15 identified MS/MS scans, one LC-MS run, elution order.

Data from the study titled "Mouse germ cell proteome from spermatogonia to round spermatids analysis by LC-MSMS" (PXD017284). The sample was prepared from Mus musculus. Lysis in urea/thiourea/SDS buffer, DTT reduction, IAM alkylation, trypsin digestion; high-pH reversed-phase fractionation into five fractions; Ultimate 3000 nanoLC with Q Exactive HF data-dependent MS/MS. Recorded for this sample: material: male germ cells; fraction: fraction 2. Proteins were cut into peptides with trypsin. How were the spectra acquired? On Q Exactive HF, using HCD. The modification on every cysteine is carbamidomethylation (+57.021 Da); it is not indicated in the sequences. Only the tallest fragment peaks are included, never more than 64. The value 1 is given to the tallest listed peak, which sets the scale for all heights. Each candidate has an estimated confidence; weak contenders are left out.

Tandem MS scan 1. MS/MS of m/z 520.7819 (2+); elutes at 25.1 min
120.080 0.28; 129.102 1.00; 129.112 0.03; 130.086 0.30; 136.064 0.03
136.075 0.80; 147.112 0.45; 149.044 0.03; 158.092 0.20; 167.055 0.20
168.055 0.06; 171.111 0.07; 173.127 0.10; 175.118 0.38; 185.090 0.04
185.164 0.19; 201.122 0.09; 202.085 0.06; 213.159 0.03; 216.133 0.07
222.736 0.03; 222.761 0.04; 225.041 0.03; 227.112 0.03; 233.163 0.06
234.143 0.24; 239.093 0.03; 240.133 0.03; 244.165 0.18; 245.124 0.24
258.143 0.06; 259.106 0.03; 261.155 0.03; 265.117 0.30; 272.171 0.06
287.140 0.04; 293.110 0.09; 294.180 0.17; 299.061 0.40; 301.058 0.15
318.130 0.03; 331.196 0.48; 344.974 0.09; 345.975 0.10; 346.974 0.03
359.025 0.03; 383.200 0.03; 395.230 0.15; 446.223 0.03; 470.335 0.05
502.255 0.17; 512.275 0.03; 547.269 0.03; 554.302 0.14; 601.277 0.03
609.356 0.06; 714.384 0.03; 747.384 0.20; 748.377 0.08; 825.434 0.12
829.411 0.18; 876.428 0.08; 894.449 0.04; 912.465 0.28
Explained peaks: 147.112 y1 +K; 294.180 y2 +F; 395.230 y3 +T; 609.356 y5 +TL; 825.434 y7 +SE; 912.465 y8 +S; 216.133 b2 +KS; 747.384 b7; 894.449 b8 +F; 129.102 y1-H2O; 130.086 y1-NH3; 512.275 prec-NH3(2+); 318.130 SET internal; 120.080 imm F
Best candidate: KSSETLTFK
How sure: secure
Taxon: Mus musculus
Further peaks fit a co-eluting peptide: YESLTDPSK (2+, m/z 520.25): 234.143 y2; 293.110 b2; 331.196 y3; 446.223 y4; 547.269 y5; 876.428 y8

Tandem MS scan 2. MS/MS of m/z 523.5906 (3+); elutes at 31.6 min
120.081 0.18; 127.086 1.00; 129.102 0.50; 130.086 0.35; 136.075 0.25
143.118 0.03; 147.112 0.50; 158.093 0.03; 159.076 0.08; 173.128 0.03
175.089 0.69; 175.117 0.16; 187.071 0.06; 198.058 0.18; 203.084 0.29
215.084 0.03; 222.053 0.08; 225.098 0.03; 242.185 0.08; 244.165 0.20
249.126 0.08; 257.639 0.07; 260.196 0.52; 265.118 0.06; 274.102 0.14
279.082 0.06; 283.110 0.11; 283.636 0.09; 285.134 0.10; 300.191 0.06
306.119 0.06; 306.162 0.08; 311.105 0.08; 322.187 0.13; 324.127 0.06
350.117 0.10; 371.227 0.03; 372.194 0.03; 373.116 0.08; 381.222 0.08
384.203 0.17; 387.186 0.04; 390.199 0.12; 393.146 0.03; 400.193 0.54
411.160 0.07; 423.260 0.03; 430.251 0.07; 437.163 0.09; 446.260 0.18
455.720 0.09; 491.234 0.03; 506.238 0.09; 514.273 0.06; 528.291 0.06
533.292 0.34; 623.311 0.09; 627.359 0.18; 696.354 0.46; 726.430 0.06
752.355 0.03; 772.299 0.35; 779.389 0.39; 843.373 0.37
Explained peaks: 147.112 y1 +K; 244.165 y2 +P; 381.222 y3 +H; 528.291 y4 +F; 627.359 y5 +V; 726.430 y6 +V; 400.193 b3 +REN; 249.126 b4(2+) +P; 772.299 b6 +CD; 129.102 y1-H2O; 130.086 y1-NH3; 372.194 a3; 373.116 PCD internal; 384.203 VFH internal; 120.081 imm F
Best candidate: RENPCDAVVFHPK
How sure: secure
Taxon: Mus musculus

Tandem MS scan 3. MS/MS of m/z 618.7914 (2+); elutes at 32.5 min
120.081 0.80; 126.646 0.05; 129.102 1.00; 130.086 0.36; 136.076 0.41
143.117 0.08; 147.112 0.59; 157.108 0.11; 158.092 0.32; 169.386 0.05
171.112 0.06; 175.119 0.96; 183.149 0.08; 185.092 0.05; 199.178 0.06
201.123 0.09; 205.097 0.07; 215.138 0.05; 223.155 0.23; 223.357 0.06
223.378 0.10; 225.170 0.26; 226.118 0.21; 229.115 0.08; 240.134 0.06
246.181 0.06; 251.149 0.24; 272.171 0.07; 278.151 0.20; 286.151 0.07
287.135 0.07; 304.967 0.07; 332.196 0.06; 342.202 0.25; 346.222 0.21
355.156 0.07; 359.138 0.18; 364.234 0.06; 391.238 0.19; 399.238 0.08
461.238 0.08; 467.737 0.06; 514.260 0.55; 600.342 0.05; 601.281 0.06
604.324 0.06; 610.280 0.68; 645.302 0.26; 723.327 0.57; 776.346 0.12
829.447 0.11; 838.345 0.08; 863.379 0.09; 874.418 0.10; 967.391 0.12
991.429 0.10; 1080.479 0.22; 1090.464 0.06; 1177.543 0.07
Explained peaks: 175.119 y1 +R; 461.238 y4 +SQA; 723.327 y6 +MM; 838.345 y7 +D; 967.391 y8 +E; 1080.479 y9 +I; 399.238 b3 +RIE; 514.260 b4 +D; 645.302 b5 +M; 776.346 b6 +M; 863.379 b7 +S; 991.429 b8 +Q; 157.108 y1-H2O; 158.092 y1-NH3; 610.280 prec-NH3(2+); 287.135 SQA internal
Best candidate: RIEDMMSQAR
How sure: secure
Taxon: Mus musculus

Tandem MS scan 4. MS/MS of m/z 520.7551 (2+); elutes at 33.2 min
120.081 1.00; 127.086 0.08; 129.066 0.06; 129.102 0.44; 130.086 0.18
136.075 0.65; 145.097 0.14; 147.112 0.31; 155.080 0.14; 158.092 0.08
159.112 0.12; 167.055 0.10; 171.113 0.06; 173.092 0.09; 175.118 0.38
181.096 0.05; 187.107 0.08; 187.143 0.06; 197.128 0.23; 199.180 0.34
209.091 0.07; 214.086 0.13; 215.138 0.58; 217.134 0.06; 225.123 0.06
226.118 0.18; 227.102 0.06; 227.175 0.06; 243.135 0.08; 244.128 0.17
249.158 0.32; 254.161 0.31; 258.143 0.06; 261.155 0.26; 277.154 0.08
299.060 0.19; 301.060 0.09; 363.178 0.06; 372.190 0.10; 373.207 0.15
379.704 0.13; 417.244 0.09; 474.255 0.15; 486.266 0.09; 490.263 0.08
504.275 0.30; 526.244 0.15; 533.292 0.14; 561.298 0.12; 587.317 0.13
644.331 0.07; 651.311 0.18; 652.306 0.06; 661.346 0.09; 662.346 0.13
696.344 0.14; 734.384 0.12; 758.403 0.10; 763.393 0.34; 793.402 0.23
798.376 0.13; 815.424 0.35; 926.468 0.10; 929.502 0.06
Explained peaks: 147.112 y1 +K; 261.155 y2 +N; 417.244 y4 +GV; 504.275 y5 +S; 651.311 y6 +M[+15.9949]; 798.376 y7 +F; 243.135 b2 +EL; 129.102 y1-H2O; 130.086 y1-NH3; 244.128 y2-NH3; 486.266 y5-H2O; 587.317 y6-CH4SO; 734.384 y7-CH4SO; 225.123 b2-H2O; 372.190 b3-H2O; 215.138 a2; 120.081 imm F
Best candidate: ELFM[+15.9949]SGVNK
How sure: secure
Taxon: Mus musculus

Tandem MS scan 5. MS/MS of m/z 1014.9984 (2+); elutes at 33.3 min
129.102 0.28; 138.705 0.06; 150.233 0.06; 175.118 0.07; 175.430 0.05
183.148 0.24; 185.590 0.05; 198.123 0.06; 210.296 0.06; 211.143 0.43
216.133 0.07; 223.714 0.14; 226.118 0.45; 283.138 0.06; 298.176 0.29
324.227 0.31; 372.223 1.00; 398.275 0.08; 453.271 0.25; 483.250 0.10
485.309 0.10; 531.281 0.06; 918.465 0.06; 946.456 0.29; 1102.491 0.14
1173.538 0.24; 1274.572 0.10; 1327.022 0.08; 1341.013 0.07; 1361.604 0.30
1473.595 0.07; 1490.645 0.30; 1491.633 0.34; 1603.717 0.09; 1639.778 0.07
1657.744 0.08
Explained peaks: 372.223 y3 +PQK; 1102.491 y9; 1274.572 y11 +TA; 1361.604 y12 +S; 1490.645 y13 +E; 1603.717 y14 +I; 216.133 b2 +KS; 129.102 y1-H2O; 483.250 y4-NH3; 198.123 b2-H2O; 1639.778 b15-H2O; 298.176 SPL internal; 324.227 PLI internal; 453.271 PLIE internal
Best candidate: KSPLIESTANMENNQPQK
How sure: probable
Taxon: Mus musculus

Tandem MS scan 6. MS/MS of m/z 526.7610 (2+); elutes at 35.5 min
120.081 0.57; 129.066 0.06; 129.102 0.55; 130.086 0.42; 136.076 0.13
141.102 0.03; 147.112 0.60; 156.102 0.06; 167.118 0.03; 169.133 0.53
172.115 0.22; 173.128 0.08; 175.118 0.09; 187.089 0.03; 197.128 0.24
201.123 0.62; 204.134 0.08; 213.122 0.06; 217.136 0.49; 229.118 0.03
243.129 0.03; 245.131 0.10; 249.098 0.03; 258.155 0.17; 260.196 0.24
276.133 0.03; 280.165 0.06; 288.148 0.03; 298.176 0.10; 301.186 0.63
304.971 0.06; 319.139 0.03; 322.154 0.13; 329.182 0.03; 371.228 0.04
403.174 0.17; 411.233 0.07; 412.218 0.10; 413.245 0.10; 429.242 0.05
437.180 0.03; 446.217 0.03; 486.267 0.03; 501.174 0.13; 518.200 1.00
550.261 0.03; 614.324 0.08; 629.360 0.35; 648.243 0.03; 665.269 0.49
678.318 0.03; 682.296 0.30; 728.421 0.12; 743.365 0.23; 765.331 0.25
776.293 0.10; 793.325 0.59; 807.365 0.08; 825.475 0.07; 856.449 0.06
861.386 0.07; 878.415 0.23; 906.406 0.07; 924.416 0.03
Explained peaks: 147.112 y1 +K; 260.196 y2 +L; 288.148 b2 +RM; 403.174 b3 +D; 518.200 b4 +D; 665.269 b5 +F; 793.325 b6 +Q; 906.406 b7 +L; 129.102 y1-H2O; 130.086 y1-NH3; 371.228 y3-NH3; 501.174 b4-NH3; 648.243 b5-NH3; 776.293 b6-NH3; 765.331 a6; 878.415 a7; 276.133 FQ internal; 120.081 imm F
Best candidate: RMDDFQLK
How sure: secure
Taxon: Mus musculus
Further peaks fit a co-eluting peptide: MLEQLDM[+15.9949]R (2+, m/z 526.25): 175.118 y1; 245.131 b2; 322.154 y2; 437.180 y3; 550.261 y4; 678.318 y5; 807.365 y6

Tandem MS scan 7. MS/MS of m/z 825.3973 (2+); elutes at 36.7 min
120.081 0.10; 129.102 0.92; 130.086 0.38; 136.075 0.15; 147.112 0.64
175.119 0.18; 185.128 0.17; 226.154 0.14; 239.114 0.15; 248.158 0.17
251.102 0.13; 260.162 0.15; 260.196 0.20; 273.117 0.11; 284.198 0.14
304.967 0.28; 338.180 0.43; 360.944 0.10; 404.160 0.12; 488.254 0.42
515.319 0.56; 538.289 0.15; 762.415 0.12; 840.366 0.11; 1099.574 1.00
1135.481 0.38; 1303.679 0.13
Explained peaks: 147.112 y1 +K; 260.196 y2 +L; 515.319 y5 +PSA; 1099.574 y10; 404.160 b4; 1135.481 b10; 129.102 y1-H2O; 130.086 y1-NH3; 185.128 AL internal; 273.117 SQG internal; 120.081 imm F
Best candidate: MSQGFPSERDPSALK
How sure: probable
Taxon: Mus musculus

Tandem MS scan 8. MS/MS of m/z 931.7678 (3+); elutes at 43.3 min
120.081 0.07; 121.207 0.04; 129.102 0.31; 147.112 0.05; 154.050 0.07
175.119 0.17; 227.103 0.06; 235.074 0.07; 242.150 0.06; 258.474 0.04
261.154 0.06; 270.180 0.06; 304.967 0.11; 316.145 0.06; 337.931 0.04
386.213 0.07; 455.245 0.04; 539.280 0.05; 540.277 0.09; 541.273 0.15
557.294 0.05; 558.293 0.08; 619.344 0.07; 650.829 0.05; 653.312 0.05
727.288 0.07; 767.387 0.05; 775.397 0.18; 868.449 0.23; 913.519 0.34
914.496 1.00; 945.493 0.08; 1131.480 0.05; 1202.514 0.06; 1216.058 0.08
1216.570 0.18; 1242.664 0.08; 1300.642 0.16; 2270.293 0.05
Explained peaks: 175.119 y1 +R; 386.213 y3 +PN; 775.397 y7; 945.493 y9 +GI; 1300.642 y12 +PEE; 650.829 y12(2+); 1216.058 y24(2+); 235.074 b2 +SM[+15.9949]; 1202.514 b12; 653.312 b7-H2O; 1131.480 b23-H2O(2+); 120.081 imm F; 1216.570 y24(2+) 13C
Best candidate: SM[+15.9949]KPPGGESSDLFGSPEEGISSSKPNR
How sure: probable
Taxon: Mus musculus

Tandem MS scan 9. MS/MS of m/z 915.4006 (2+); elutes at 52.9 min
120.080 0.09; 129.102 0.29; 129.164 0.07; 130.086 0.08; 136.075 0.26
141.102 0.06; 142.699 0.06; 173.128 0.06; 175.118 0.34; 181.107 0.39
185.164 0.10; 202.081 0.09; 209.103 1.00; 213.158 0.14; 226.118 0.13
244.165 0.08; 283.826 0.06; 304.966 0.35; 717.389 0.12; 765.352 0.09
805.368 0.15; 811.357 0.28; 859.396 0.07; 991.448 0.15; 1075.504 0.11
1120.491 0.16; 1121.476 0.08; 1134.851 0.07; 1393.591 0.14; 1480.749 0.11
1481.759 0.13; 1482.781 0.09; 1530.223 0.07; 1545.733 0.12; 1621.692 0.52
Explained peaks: 175.118 y1 +R; 717.389 y6; 1075.504 y9 +WGD; 1393.591 y12 +GTC; 1621.692 y14 +PM; 811.357 y14(2+); 209.103 b2 +HA; 181.107 a2
Best candidate: HAPMGTCWGDISENVR
How sure: probable
Taxon: Mus musculus

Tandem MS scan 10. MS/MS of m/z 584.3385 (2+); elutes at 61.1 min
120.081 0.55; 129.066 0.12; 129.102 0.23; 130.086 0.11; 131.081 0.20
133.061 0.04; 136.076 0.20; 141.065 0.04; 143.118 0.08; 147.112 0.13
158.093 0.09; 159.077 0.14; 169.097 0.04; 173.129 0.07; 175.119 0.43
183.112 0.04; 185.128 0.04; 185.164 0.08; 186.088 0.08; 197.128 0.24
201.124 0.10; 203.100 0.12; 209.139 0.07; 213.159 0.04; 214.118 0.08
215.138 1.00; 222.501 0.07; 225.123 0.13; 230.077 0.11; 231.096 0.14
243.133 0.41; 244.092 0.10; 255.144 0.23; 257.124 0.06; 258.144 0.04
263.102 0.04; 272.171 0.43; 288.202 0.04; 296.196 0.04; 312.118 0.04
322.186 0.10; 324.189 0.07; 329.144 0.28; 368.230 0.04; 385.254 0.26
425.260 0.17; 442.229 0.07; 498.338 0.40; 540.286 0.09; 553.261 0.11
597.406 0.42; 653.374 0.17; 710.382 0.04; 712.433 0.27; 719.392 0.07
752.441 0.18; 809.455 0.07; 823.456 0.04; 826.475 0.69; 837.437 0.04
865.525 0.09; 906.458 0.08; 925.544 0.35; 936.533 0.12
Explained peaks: 175.119 y1 +R; 272.171 y2 +P; 385.254 y3 +L; 498.338 y4 +I; 597.406 y5 +V; 712.433 y6 +D; 826.475 y7 +N; 925.544 y8 +V; 243.133 b2 +EL; 158.093 y1-NH3; 255.144 y2-NH3; 368.230 y3-NH3; 809.455 y7-NH3; 225.123 b2-H2O; 324.189 b3-H2O; 553.261 b5-H2O; 215.138 a2; 185.164 LV-CO internal; 213.159 LV internal; 214.118 VN internal; 230.077 ND internal; 329.144 VND internal; 442.229 LVND internal
Best candidate: ELVNDVILPR
How sure: secure
Taxon: Mus musculus

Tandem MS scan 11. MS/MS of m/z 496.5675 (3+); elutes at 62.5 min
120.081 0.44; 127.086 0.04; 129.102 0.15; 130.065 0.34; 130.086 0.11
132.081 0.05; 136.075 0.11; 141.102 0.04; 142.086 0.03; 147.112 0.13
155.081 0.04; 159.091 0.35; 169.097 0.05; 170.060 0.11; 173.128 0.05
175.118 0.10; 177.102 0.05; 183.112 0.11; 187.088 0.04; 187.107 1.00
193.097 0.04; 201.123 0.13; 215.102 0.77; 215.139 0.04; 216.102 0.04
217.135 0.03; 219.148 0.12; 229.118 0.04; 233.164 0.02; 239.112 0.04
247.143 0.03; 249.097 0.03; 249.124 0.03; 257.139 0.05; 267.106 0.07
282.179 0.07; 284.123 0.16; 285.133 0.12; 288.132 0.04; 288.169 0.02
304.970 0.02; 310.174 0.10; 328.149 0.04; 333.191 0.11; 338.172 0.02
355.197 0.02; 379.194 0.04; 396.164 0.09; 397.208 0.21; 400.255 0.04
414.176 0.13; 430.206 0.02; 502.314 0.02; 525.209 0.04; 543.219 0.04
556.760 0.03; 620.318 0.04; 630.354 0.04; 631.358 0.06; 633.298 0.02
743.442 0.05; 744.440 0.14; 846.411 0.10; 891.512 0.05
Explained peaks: 147.112 y1 +K; 333.191 y2 +W; 620.318 y4 +TW; 846.411 y6 +PE; 556.760 y8(2+) +HE; 229.118 b2 +VE; 129.102 y1-H2O; 130.086 y1-NH3; 201.123 a2; 328.149 PET internal; 396.164 EFH-H2O internal; 414.176 EFH internal; 543.219 EFHE internal; 120.081 imm F; 159.091 imm W
Best candidate: VEFHEPETWWK
How sure: secure
Taxon: Mus musculus

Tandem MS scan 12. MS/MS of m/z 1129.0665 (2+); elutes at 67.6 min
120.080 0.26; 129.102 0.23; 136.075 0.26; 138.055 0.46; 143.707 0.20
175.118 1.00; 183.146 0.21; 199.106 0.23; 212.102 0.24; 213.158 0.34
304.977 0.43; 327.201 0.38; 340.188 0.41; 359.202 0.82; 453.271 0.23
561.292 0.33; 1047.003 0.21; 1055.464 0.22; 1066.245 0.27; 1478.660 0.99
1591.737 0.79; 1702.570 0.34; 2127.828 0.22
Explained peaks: 175.118 y1 +R; 359.202 y3 +PS; 561.292 y5 +TT; 1478.660 y14; 1591.737 y15 +L; 213.158 b2 +LV; 327.201 b3 +N; 199.106 TP internal; 212.102 NP internal; 453.271 PLEL internal
Best candidate: LVNPLELGNSSSQDEITTPSR
How sure: probable
Taxon: Mus musculus

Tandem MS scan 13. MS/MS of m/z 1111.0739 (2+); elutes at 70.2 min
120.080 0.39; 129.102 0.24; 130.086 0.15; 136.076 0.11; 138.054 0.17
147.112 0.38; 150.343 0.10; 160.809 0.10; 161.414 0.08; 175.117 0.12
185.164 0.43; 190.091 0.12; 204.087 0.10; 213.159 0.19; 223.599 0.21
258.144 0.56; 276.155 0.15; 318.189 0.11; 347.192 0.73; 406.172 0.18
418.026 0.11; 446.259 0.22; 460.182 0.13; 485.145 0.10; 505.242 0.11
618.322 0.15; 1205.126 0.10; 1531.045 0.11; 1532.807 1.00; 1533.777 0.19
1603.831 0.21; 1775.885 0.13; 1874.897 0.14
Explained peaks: 147.112 y1 +K; 276.155 y2 +E; 347.192 y3 +A; 446.259 y4 +V; 1532.807 y13; 1603.831 y14 +A; 213.159 b2 +VI; 618.322 b6; 1775.885 b16; 129.102 y1-H2O; 130.086 y1-NH3; 258.144 y2-H2O; 185.164 a2; 406.172 GSNF internal; 120.080 imm F
Best candidate: VIGSNFAPTVERDEFLVAEK
How sure: probable
Taxon: Mus musculus

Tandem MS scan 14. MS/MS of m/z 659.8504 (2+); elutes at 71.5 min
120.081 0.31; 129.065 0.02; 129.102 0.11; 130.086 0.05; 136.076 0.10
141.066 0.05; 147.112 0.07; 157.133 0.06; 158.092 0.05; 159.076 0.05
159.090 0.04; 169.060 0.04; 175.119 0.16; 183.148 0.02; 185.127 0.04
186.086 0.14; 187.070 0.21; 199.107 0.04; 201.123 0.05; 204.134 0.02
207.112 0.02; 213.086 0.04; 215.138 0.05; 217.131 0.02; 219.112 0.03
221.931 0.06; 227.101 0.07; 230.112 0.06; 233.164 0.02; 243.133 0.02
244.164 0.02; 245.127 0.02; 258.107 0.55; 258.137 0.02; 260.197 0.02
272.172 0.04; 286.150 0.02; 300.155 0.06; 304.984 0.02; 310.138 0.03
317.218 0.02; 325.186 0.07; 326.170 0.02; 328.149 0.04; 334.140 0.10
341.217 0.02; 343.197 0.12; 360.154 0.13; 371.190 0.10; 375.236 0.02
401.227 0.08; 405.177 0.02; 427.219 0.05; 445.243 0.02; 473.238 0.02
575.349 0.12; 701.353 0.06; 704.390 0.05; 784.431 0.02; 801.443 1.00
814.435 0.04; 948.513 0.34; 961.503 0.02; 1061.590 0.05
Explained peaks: 175.119 y1 +R; 375.236 y3 +LS; 575.349 y5 +TV; 704.390 y6 +E; 801.443 y7 +P; 401.227 y7(2+); 948.513 y8 +F; 1061.590 y9 +L; 187.070 b2 +AD; 258.107 b3 +A; 371.190 b4 +L; 158.092 y1-NH3; 245.127 y2-NH3; 169.060 b2-H2O; 159.076 a2; 230.112 a3; 343.197 a4; 157.133 AL-CO internal; 185.127 AL internal; 199.107 PE-CO internal; 201.123 TV internal; 227.101 PE internal; 300.155 DAL internal; 310.138 PET-H2O internal; 328.149 PET internal; 427.219 PETV internal; 120.081 imm F
Best candidate: ADALFPETVLSR
How sure: secure
Taxon: Mus musculus

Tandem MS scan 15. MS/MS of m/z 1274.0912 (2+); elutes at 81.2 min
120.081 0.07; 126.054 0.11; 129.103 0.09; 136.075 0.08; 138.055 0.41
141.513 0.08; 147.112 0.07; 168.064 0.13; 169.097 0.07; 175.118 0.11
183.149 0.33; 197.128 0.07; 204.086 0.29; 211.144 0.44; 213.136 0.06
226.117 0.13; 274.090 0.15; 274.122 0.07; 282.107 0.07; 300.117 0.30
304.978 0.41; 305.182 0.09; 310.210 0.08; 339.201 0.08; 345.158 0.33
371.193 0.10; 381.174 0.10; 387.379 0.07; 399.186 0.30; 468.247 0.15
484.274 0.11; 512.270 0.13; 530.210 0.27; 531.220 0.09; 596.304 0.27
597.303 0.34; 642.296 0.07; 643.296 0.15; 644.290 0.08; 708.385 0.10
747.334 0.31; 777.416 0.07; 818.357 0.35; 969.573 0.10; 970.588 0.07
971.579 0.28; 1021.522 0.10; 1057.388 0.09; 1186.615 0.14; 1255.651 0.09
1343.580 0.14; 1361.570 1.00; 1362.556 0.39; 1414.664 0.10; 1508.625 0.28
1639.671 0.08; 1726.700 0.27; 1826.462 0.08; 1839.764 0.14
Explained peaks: 147.112 y1 +K; 305.182 y3 +SA; 818.357 y8; 1361.570 y13; 1508.625 y14 +F; 1639.671 y15 +M; 1726.700 y16 +S; 1839.764 y17 +L; 211.144 b2 +LP; 310.210 b3 +V; 708.385 b7; 1186.615 b11; 129.103 y1-H2O; 1343.580 y13-H2O; 1021.522 b10-H2O; 183.149 a2; 282.107 PDS-H2O internal; 300.117 PDS internal; 399.186 VPDS internal; 512.270 PDSVL internal; 120.081 imm F
Best candidate: LPVPDSVLSMFPSTEEGPEDDSAK
How sure: probable
Taxon: Mus musculus